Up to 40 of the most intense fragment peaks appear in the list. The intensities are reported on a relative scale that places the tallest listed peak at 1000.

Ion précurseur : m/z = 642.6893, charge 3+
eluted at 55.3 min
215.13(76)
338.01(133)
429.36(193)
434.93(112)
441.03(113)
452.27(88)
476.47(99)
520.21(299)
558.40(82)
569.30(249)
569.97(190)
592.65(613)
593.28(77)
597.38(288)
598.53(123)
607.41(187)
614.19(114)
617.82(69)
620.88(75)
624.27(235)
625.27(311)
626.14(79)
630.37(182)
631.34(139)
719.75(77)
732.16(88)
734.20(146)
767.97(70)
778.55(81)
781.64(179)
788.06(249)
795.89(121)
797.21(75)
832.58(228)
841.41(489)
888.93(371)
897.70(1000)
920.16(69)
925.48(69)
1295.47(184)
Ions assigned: 597.38 [b(6)] | 520.21 [b(10)^2+] | 569.97 [b(11)^2+ +V] | 734.20 [b(14)^2+ +IES] | 841.41 [b(16)^2+ +IT] | 897.70 [b(17)^2+ +I] | 832.58 [b(16)-H2O^2+] | 888.93 [b(17)-H2O^2+] | 569.30 [a(6)] | 598.53 [b(6) isotope]
Best hit: GAQDKPVEDVVIESITIL
Certainty: probable, 90%
PTMs: none
Elemental formula: C85H144N20O30
Calculated monoisotopic mass: 1925.0357 Da
Error: +5.4 ppm
Cleavages seen: 6 of 17
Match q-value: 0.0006
Precursor neutral mass: 1925.046 Da
Order not fixed by the main ion series: G1-P6, V7-V10, I12-S14, I15-T16

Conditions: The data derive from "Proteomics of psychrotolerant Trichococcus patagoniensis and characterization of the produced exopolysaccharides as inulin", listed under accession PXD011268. Source species: Trichococcus patagoniensis. Sample conditions: strain: DSM 18806T; material: cells; treatment: growth at 0 °C; extract: French press lysate, in-gel tryptic digest; fraction: gel slice d. Digested with trypsin. The spectra come from LTQ Orbitrap, and fragmentation was by CID. Fragment tolerance: 0.5 m/z.